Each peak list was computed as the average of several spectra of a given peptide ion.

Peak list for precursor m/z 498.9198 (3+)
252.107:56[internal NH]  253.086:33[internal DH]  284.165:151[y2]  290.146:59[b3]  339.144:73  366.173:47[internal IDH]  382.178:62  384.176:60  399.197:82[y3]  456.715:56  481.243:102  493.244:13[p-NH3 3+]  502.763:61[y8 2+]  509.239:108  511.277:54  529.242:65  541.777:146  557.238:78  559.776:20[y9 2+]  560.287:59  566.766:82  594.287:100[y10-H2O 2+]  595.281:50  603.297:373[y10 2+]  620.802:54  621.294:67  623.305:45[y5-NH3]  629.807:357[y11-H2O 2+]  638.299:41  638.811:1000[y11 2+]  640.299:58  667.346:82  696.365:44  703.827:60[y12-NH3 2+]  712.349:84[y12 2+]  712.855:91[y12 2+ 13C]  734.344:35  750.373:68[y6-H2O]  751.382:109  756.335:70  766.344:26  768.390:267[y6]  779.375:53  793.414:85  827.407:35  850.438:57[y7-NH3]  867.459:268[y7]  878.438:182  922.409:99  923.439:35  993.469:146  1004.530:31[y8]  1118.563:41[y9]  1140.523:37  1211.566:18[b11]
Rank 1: AFASNHVQQIDHK
Confidence in the match: 0.99
Modified residues: none | Elemental formula: C65H99N21O20 | Monoisotopic mass: 1493.7375 Da | Explained intensity: 60% | Cleavages seen: 9 of 12 | Order taken from the database: Q8-I10, H12-K13

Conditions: The sample originates from Zea mays. Fragmentation used: CID.